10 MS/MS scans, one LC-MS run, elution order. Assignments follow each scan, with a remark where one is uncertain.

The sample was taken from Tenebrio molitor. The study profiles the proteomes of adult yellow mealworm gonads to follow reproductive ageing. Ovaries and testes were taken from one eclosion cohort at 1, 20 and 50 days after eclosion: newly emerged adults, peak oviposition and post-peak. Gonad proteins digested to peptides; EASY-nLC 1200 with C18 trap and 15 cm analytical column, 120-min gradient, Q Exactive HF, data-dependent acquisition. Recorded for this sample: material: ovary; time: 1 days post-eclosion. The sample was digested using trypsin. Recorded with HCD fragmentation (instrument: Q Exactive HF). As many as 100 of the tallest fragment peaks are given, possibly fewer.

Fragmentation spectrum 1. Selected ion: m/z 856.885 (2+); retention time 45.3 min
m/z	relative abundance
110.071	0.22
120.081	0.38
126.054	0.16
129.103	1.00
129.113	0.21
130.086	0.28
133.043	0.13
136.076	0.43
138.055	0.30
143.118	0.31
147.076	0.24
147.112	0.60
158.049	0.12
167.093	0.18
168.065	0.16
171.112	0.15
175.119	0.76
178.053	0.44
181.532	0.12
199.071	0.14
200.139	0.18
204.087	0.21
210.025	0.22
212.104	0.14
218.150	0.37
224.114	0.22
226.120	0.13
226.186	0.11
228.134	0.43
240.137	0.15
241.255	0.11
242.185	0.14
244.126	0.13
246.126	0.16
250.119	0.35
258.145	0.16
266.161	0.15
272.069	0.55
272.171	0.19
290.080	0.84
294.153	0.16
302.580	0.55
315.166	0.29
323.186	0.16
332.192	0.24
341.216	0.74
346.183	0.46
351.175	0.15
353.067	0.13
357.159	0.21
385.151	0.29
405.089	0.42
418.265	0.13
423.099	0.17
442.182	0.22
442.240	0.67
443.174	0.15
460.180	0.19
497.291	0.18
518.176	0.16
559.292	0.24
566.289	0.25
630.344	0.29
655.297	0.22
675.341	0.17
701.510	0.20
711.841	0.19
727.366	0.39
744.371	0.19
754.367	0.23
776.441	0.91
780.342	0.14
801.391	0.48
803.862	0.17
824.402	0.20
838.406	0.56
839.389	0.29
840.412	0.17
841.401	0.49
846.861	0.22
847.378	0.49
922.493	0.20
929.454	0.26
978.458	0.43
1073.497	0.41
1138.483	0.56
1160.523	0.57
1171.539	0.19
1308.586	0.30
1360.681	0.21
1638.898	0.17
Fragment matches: 147.112 y1 +K | 218.150 y2 +A | 332.192 y3 +N | 566.289 y5 +SF | 754.367 y7 +ST | 841.401 y8 +S | 978.458 y9 +H | 1138.483 y10 +C[+57.0215] | 1308.586 y12 +GI | 290.080 b2 +EC[+57.0215] | 460.180 b4 +IG | 129.103 y1-H2O | 130.086 y1-NH3 | 200.139 y2-H2O | 315.166 y3-NH3 | 272.069 b2-H2O | 385.151 b3-H2O | 442.182 b4-H2O | 846.861 precursor-H2O(2+) | 847.378 precursor-NH3(2+) | 110.071 imm H | 120.081 imm F | 133.043 imm C(cam)
Candidates, best first: {"EC[+57.0215]IGIC[+57.0215]HSSTSFNAK with an M+2 precursor": "firm"}
Organism: Tenebrio molitor

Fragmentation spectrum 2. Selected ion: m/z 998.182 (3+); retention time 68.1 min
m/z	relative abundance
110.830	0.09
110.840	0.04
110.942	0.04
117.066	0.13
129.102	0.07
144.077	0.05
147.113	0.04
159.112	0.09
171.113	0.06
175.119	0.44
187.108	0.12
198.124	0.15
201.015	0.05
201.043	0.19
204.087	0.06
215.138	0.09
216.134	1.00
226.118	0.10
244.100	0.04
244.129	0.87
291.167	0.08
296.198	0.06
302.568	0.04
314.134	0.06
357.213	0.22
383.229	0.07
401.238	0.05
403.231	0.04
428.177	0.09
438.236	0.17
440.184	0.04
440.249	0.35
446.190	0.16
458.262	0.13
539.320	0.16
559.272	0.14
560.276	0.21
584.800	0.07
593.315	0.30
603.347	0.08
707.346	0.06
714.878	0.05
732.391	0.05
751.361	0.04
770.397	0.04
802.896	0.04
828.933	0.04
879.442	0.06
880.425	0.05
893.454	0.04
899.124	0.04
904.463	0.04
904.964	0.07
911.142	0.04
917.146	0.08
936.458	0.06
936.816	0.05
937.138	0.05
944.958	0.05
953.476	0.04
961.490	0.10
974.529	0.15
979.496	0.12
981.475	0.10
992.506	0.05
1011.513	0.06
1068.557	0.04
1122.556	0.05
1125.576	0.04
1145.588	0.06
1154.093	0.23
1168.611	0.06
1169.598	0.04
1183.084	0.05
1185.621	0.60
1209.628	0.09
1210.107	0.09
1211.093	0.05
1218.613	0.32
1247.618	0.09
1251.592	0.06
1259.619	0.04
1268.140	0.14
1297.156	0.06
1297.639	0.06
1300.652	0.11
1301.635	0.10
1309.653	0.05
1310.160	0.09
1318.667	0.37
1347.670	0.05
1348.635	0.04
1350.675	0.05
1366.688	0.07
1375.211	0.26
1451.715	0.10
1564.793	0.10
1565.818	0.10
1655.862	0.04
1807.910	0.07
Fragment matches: 175.119 y1 +R | 403.231 y3 +ID | 603.347 y5 +TV | 732.391 y6 +E | 974.529 y9 +GGK | 1185.621 y11 +PN | 593.315 y11(2+) | 1300.652 y12 +D | 714.878 y13(2+) +K | 1655.862 y15 +VQ | 961.490 y17(2+) +HE | 1068.557 y19(2+) +TL | 1125.576 y20(2+) +N | 1154.093 y21(2+) +G | 1218.613 y22(2+) +E | 1268.140 y23(2+) +V | 1318.667 y24(2+) +T | 879.442 y24(3+) | 1375.211 y25(2+) +I | 917.146 y25(3+) | 244.129 b2 +[+57.0215]-SV | 357.213 b3 +I | 458.262 b4 +T | 1564.793 b14 | 1807.910 b16 +KD | 904.463 b16(2+) | 584.800 y11-NH3(2+) | 770.397 y14-NH3(2+) | 1210.107 y22-NH3(2+) | 1259.619 y23-NH3(2+) | 1309.653 y24-H2O(2+) | 1310.160 y24-NH3(2+) | 1366.688 y25-NH3(2+) | 226.118 b2-H2O | 440.249 b4-H2O | 539.320 b5-H2O | 1122.556 b21-NH3(2+) | 117.066 a1 | 216.134 a2 | 992.506 precursor-NH3(3+) | 215.138 int IT | 904.964 b16(2+) iso1
Candidates, best first: {"[+57.0215]-SVITVEGNTLHEVQKDPNGGKETVIDR": "fair"}

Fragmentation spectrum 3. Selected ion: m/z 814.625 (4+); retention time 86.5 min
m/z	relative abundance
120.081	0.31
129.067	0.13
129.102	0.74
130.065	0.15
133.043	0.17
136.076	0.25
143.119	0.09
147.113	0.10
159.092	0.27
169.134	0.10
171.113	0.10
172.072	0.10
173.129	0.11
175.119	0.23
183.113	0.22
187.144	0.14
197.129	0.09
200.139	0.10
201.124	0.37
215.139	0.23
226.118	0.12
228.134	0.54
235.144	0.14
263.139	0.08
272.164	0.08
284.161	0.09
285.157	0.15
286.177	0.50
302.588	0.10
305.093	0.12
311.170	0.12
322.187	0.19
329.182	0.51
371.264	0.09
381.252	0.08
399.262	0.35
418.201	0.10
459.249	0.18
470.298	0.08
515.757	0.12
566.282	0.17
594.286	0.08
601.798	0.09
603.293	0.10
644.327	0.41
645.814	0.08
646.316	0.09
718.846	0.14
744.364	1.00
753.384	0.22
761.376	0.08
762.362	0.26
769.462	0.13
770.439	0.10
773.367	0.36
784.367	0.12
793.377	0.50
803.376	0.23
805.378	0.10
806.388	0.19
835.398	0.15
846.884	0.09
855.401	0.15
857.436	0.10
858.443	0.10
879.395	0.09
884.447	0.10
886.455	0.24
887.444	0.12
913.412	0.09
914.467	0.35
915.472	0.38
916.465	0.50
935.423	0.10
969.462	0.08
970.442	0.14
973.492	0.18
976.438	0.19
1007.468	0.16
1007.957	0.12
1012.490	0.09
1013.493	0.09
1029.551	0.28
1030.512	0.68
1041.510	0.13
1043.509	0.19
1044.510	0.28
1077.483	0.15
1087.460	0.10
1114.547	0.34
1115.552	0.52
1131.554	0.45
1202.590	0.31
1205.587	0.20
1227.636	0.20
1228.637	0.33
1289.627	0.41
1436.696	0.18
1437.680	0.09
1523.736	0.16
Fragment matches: 175.119 y1 +R | 322.187 y2 +F | 459.249 y3 +H | 644.327 y5 +GQ | 773.367 y6 +E | 886.455 y7 +L | 973.492 y8 +S | 1030.512 y9 +G | 515.757 y9(2+) | 1131.554 y10 +T | 566.282 y10(2+) | 1202.590 y11 +A | 601.798 y11(2+) | 1289.627 y12 +S | 1436.696 y13 +F | 718.846 y13(2+) | 1523.736 y14 +S | 762.362 y14(2+) | 855.401 y15(2+) +W | 935.423 y16(2+) +C[+57.0215] | 1087.460 y19(2+) +C[+57.0215]GS | 129.067 b2 +GA | 228.134 b3 +V | 329.182 b4 +T | 1012.490 y9-H2O | 1013.493 y9-NH3 | 1114.547 y10-NH3 | 846.884 y15-NH3(2+) | 311.170 b4-H2O | 200.139 a3 | 305.093 int C[+57.0215]GS | 120.081 imm F | 133.043 imm C(cam) | 159.092 imm W | 1115.552 y10-NH3 iso1
Candidates, best first: {"GAVTPVKDQGQC[+57.0215]GSC[+57.0215]WSFSATGSLEGQHFR with an M+1 precursor": "firm"}

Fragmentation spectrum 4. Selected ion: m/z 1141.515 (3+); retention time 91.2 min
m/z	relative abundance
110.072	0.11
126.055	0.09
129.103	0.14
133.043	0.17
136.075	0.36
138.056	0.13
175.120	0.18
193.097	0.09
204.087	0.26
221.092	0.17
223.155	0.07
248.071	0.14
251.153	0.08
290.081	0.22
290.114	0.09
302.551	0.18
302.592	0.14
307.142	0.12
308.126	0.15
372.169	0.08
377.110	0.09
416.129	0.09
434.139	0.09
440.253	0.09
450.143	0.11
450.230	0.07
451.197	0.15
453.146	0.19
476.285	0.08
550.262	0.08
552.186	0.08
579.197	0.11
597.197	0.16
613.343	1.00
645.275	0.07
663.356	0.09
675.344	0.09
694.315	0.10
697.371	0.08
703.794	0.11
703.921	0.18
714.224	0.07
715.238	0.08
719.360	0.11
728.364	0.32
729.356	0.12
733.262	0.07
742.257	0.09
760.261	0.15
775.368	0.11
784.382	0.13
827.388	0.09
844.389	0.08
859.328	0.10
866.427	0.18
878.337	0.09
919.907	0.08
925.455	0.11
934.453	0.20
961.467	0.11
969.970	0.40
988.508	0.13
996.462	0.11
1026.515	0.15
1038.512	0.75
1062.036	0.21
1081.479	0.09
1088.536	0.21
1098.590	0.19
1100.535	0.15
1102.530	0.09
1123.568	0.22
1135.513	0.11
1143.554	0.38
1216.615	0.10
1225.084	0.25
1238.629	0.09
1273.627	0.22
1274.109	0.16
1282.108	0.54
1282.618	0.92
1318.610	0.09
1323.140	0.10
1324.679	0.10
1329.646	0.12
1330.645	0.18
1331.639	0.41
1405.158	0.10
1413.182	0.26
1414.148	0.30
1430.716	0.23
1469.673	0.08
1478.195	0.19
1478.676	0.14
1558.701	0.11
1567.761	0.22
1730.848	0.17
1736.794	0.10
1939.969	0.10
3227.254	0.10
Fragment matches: 175.120 y1 +R | 476.285 y4 +TTV | 613.343 y5 +H | 728.364 y6 +D | 1100.535 y9 +C[+57.0215]LV | 1329.646 y11 +TQ | 1430.716 y12 +T | 1567.761 y13 +H | 784.382 y13(2+) | 1730.848 y14 +Y | 934.453 y15(2+) +H | 969.970 y16(2+) +A | 1026.515 y17(2+) +I | 1062.036 y18(2+) +A | 1143.554 y19(2+) +Y | 1225.084 y20(2+) +Y | 1282.108 y21(2+) +N | 1331.639 y22(2+) +V | 1413.182 y23(2+) +Y | 221.092 b2 +YG | 308.126 b3 +S | 597.197 b5 +C[+57.0215]E | 760.261 b6 +Y | 859.328 b7 +V | 775.368 y13-H2O(2+) | 925.455 y15-H2O(2+) | 961.467 y16-NH3(2+) | 1323.140 y22-NH3(2+) | 290.114 b3-H2O | 450.143 b4-H2O | 579.197 b5-H2O | 742.257 b6-H2O | 193.097 a2 | 1135.513 precursor-NH3(3+) | 248.071 int SC[+57.0215] | 290.081 int C[+57.0215]E | 372.169 int AHY | 377.110 int SC[+57.0215]E | 453.146 int C[+57.0215]EY | 110.072 imm H | 133.043 imm C(cam) | 136.075 imm Y | 1282.618 y21(2+) iso1 | 1330.645 y11 iso1
Candidates, best first: {"YGSC[+57.0215]EYVNYYAIAHYHTTQC[+57.0215]LVDHTTVR with an M+1 precursor": "firm"}

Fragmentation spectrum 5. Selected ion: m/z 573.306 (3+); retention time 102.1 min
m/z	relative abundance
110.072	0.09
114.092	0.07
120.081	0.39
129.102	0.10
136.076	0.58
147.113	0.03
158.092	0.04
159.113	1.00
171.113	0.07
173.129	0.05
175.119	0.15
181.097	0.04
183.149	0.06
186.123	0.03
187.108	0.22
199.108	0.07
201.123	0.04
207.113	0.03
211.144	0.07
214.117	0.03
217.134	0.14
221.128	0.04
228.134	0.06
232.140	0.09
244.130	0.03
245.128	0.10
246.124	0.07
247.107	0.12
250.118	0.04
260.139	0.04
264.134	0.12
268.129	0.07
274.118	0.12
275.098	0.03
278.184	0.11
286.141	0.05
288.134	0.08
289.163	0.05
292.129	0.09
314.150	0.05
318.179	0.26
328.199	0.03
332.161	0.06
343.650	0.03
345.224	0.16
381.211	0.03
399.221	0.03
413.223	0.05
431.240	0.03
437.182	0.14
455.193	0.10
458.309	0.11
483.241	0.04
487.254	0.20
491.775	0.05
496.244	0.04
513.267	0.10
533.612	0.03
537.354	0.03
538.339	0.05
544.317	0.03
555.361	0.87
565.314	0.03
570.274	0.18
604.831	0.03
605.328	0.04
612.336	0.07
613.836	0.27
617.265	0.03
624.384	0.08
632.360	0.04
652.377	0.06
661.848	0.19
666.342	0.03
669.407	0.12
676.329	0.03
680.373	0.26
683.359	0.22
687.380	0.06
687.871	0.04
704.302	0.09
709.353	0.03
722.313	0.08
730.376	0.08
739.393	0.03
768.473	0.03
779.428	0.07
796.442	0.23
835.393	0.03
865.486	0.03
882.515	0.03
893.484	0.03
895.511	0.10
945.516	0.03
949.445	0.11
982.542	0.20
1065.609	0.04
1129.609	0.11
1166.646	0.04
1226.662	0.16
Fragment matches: 175.119 y1 +R | 289.163 y2 +N | 483.241 y3 +H[+57.0215] | 570.274 y4 +S | 683.359 y5 +L | 796.442 y6 +I | 895.511 y7 +V | 982.542 y8 +S | 491.775 y8(2+) | 1129.609 y9 +F | 565.314 y9(2+) | 1226.662 y10 +P | 613.836 y10(2+) | 187.108 b2 +SV | 244.130 b3 +G | 158.092 y1-NH3 | 604.831 y10-H2O(2+) | 605.328 y10-NH3(2+) | 159.113 a2 | 314.150 int PFS-H2O | 332.161 int PFS | 544.317 int PFSVI | 110.072 imm H | 120.081 imm F
Candidates, best first: {"SVGTFPFSVILSH[+57.0215]NR": "good"}
Organism: Tenebrio molitor

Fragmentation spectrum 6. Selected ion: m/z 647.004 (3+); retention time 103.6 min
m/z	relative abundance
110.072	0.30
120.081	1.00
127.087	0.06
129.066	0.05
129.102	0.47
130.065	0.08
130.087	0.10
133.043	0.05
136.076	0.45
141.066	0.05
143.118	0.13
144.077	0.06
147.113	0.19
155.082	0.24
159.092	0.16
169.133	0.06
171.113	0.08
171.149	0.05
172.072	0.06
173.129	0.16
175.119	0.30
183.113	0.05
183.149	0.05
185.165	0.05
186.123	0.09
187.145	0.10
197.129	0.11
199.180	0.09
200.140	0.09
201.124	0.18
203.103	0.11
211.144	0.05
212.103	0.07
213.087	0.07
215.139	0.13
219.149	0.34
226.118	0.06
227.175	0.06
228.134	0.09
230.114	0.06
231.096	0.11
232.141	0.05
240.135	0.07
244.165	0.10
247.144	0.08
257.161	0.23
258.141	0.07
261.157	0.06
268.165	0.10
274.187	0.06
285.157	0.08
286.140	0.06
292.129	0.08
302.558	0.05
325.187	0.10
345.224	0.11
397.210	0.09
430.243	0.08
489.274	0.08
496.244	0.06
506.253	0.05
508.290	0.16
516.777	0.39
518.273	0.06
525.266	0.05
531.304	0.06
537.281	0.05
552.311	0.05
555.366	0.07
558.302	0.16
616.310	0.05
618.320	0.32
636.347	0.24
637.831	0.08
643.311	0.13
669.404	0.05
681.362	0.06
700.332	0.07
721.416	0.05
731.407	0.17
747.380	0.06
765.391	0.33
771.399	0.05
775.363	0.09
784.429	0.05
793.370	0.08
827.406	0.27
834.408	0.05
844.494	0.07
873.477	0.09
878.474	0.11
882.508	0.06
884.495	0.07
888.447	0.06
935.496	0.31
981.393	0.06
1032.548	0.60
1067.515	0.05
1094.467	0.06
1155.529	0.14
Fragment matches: 175.119 y1 +R | 274.187 y2 +V | 345.224 y3 +A | 508.290 y4 +Y | 636.347 y5 +Q | 765.391 y6 +E | 878.474 y7 +L | 935.496 y8 +G | 1032.548 y9 +P | 516.777 y9(2+) | 681.362 y12(2+) +DTL | 215.139 b2 +LT | 793.370 b7 | 257.161 y2-NH3 | 747.380 y6-H2O | 197.129 b2-H2O | 325.187 b3-H2O | 775.363 b7-H2O | 888.447 b8-H2O | 187.145 a2 | 268.165 int LPG | 397.210 int PGLE | 525.266 int PGLEQ | 136.076 imm Y
Candidates, best first: {"LTQYADTLPGLEQYAVR with an M+1 precursor": "firm"}
Organism: Tenebrio molitor

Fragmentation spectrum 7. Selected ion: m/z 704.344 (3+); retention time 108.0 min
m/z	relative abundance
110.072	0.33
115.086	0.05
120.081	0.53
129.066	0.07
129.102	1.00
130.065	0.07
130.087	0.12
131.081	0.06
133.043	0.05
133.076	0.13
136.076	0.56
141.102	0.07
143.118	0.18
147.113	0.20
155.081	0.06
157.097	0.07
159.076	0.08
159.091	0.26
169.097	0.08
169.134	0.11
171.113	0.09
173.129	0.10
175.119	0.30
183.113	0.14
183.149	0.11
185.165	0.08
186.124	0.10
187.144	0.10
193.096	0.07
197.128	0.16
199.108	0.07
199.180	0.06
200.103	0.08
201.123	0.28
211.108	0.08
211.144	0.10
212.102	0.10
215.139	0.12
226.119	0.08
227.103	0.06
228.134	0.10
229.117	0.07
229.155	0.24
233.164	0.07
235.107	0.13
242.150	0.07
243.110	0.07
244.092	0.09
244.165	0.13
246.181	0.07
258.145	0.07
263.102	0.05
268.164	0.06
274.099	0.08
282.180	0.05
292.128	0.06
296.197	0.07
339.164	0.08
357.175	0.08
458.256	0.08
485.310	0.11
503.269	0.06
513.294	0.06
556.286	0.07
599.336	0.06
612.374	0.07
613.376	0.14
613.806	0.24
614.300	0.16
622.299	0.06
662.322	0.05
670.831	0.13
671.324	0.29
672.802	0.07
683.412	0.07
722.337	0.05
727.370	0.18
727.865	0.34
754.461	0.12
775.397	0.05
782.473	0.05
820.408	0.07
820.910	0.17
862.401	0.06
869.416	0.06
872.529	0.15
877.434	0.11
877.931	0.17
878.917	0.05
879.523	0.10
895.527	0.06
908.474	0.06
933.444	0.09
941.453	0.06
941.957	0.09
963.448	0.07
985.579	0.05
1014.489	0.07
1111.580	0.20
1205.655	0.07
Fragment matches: 175.119 y1 +R | 458.256 y3 +PW | 613.806 y10(2+) | 671.324 y11(2+) +N[+0.9840] | 727.865 y12(2+) +L | 820.910 y13(2+) +W | 877.931 y14(2+) +N | 941.957 y15(2+) +Q | 229.117 b2 +EV | 357.175 b3 +Q | 662.322 y11-H2O(2+) | 869.416 y14-NH3(2+) | 933.444 y15-NH3(2+) | 211.108 b2-H2O | 339.164 b3-H2O | 201.123 a2 | 120.081 imm F | 136.076 imm Y | 159.091 imm W
Candidates, best first: {"EVQNWLN[+0.9840]STGGYFRPWR": "fair", "EVQN[+0.9840]WLNSTGGYFRPWR": "speculative"}
Too few site-determining ions to place the modification firmly.
Organism: Tenebrio molitor

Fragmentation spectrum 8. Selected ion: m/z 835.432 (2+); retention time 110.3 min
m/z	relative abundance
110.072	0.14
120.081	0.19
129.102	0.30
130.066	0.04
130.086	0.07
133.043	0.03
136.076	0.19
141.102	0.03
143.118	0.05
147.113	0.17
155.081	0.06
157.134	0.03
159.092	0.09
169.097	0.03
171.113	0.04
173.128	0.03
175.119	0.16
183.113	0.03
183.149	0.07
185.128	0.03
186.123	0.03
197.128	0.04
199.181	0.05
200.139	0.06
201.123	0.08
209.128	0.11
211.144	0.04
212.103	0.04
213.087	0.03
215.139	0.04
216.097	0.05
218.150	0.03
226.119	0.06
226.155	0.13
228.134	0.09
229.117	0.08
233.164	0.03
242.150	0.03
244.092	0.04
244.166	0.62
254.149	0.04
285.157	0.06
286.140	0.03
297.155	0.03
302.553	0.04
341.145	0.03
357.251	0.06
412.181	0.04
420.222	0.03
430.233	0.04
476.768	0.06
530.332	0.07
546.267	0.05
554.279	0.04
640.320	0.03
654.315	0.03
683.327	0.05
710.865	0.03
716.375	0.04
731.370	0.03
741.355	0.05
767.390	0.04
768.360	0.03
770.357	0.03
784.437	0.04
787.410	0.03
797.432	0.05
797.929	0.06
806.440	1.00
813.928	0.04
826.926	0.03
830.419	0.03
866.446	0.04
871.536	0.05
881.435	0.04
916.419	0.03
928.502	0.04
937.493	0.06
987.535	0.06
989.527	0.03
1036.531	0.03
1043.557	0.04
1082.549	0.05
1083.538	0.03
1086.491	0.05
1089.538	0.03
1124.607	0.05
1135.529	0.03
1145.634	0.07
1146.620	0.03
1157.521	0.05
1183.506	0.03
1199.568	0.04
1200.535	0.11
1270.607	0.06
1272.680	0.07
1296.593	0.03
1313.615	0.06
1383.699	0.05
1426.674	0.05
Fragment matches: 147.113 y1 +K | 244.166 y2 +P | 357.251 y3 +L | 787.410 y7 | 987.535 y9 +SL | 1124.607 y10 +H | 228.134 b2 +[+43.0058]-AL | 285.157 b3 +G | 546.267 b5 +NF | 683.327 b6 +H | 770.357 b7 +S | 1200.535 b11 | 1313.615 b12 +I | 129.102 y1-H2O | 130.086 y1-NH3 | 226.155 y2-H2O | 1183.506 b11-NH3 | 1296.593 b12-NH3 | 200.139 a2 | 826.926 precursor-NH3(2+) | 110.072 imm H | 120.081 imm F
Candidates, best first: {"[+43.0058]-ALGNFHSLSDDILPK": "good"}
Organism: Tenebrio molitor

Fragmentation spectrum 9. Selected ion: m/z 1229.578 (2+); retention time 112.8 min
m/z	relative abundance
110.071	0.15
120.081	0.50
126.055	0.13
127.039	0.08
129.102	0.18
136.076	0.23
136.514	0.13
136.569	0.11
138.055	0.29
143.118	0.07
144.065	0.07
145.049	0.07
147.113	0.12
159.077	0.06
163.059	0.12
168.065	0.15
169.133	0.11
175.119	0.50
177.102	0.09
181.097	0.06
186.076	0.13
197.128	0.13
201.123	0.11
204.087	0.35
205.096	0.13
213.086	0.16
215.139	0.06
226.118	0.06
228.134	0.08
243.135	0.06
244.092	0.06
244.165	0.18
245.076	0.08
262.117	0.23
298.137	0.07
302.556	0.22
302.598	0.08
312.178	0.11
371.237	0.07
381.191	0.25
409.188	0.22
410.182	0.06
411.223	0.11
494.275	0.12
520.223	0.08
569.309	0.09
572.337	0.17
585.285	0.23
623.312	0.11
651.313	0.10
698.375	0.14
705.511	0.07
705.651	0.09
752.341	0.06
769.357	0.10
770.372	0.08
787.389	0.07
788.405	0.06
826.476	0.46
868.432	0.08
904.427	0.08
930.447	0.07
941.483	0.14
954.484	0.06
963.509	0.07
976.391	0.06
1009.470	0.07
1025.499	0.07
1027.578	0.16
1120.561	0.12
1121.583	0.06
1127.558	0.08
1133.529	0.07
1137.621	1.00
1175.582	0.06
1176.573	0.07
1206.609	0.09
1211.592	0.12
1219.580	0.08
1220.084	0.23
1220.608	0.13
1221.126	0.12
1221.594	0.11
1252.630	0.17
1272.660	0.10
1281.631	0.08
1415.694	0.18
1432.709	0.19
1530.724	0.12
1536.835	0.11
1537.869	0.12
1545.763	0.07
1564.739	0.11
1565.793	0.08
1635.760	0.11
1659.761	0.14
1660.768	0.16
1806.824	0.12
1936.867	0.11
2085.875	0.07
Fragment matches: 175.119 y1 +R | 312.178 y2 +H | 585.285 y4 +C[+57.0215]L | 698.375 y5 +I | 826.476 y6 +K | 941.483 y7 +D | 1137.621 y9 +PV | 1252.630 y10 +D | 1415.694 y11 +Y | 1530.724 y12 +D | 1659.761 y13 +E | 1806.824 y14 +F | 205.096 b2 +GF | 262.117 b3 +G | 409.188 b4 +F | 651.313 b6 +IE | 1133.529 b19-NH3(2+) | 177.102 a2 | 381.191 a4 | 623.312 a6 | 1220.084 precursor-H2O(2+) | 110.071 imm H | 120.081 imm F | 136.076 imm Y | 1660.768 y13 iso1
Candidates, best first: {"GFGFIEFEDYDPVDKIC[+57.0215]LHR with an M+1 precursor": "firm"}
Organism: Tenebrio molitor

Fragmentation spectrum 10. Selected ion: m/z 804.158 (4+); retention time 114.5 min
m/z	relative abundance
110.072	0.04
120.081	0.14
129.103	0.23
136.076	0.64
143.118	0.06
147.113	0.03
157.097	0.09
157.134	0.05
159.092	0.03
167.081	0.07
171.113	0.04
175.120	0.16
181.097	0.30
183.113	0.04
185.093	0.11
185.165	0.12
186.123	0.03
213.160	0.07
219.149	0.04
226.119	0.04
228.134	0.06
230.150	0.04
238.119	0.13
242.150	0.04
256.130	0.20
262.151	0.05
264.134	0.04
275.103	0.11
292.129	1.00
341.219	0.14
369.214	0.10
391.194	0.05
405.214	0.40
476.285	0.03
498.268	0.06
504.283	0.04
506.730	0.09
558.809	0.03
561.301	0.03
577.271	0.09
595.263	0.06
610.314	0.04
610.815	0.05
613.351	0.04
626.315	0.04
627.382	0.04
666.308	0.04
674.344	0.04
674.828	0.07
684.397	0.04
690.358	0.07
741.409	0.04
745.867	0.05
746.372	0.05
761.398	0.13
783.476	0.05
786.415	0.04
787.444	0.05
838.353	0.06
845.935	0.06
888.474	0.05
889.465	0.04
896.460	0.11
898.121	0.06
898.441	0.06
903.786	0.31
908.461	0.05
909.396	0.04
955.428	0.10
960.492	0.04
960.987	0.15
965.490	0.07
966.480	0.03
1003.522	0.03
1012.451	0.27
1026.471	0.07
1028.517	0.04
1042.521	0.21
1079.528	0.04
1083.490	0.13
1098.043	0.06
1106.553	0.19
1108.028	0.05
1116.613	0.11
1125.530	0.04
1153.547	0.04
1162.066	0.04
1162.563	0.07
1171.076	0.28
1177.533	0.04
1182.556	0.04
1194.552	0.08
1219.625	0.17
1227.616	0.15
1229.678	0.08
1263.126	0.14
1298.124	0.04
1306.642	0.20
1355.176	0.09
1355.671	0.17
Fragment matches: 175.120 y1 +R | 613.351 y4 +FYK | 741.409 y5 +Q | 1219.625 y9 | 610.314 y9(2+) | 745.867 y11(2+) +RD | 845.935 y13(2+) +SL | 896.460 y14(2+) +T | 960.987 y15(2+) +E | 1042.521 y16(2+) +Y | 1106.553 y17(2+) +Q | 1171.076 y18(2+) +E | 1227.616 y19(2+) +L | 1263.126 y20(2+) +A | 1306.642 y21(2+) +S | 1355.176 y22(2+) +P | 903.786 y22(3+) | 292.129 b2 +YQ | 405.214 b3 +I | 504.283 b4 +V | 1098.043 y17-NH3(2+) | 1162.066 y18-H2O(2+) | 1162.563 y18-NH3(2+) | 1298.124 y21-NH3(2+) | 275.103 b2-NH3 | 264.134 a2 | 476.285 a4 | 157.097 int PS-CO | 167.081 int PS-H2O | 185.093 int PS | 185.165 int IV-CO | 213.160 int IV | 238.119 int PSA-H2O | 242.150 int QI | 256.130 int PSA | 341.219 int QIV | 369.214 int PSAL | 626.315 int PSALEQ | 120.081 imm F | 136.076 imm Y | 610.815 y9(2+) iso1 | 746.372 y11(2+) iso1 | 1355.671 y22(2+) iso1
Candidates, best first: {"YQIVPSALEQYETSLRDPAFYQFYKR with an M+1 precursor": "firm"}